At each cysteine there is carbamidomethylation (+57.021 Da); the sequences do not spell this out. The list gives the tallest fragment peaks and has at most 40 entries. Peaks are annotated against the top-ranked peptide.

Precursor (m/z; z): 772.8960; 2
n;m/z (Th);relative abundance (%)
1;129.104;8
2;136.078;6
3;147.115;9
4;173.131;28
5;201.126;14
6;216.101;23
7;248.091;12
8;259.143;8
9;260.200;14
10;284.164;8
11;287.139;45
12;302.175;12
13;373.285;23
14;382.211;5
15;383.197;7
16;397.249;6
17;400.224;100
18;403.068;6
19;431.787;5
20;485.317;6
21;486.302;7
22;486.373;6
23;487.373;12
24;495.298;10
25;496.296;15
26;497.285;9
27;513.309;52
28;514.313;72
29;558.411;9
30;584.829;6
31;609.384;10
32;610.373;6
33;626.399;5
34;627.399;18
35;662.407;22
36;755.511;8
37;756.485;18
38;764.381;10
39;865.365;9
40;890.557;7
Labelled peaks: nothing assigned
Best hit: no reliable match

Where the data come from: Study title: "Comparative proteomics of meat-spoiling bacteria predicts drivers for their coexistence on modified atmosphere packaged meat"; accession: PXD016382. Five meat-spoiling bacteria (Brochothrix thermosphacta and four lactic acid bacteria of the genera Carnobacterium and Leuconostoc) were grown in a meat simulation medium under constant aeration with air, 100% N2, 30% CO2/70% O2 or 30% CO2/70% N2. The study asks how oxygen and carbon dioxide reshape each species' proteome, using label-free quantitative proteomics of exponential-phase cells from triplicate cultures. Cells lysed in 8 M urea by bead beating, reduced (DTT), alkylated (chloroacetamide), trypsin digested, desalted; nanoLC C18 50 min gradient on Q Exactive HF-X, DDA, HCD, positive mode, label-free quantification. Digestion enzyme: trypsin. MS instrument: Q Exactive HF-X | fragmentation: HCD.